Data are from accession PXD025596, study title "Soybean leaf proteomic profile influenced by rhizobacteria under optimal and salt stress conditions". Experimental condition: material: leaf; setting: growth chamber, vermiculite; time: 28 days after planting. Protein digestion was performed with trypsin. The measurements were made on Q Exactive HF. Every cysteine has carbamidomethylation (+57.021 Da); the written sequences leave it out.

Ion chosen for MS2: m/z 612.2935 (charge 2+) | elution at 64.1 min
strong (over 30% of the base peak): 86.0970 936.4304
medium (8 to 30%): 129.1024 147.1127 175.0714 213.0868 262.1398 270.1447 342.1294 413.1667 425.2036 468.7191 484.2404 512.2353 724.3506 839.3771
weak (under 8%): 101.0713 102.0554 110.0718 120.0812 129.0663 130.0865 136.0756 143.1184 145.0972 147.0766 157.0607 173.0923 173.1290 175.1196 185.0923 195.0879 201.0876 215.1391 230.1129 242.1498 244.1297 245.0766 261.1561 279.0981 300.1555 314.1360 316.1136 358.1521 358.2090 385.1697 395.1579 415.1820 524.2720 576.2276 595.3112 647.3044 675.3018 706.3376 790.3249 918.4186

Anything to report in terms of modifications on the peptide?
None to report.

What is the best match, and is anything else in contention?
{"SSLPDEAVYDK": 0.99}

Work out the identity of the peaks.
86.10 (imm. L/I) | 102.06 (imm. E) | 129.10 (y1-H2O) | 130.09 (y1-NH3) | 136.08 (imm. Y) | 147.08 (a2) | 147.11 (y1) | 157.06 (b2-H2O) | 173.09 (int EA-CO) | 175.07 (b2) | 185.09 (int PD-CO) | 201.09 (int EA) | 213.09 (int PD) | 244.13 (y2-H2O) | 245.08 (int DE) | 262.14 (y2) | 270.14 (b3-H2O) | 279.10 (int YD) | 300.16 (int EAV) | 316.11 (int DEA) | 342.13 (int PDE) | 413.17 (int PDEA) | 415.18 (int DEAV) | 425.20 (y3) | 468.72 (y8++) | 512.24 (int PDEAV) | 524.27 (y4) | 595.31 (y5) | 675.30 (int PDEAVY) | 706.34 (y6-H2O) | 724.35 (y6) | 839.38 (y7) | 918.42 (y8-H2O) | 936.43 (y8)

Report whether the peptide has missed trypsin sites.
None were missed.

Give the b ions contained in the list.
b2.

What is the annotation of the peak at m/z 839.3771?
The identity of the m/z 839.3771 peak is y7: the last 7 residues (DEAVYDK), charge 1+.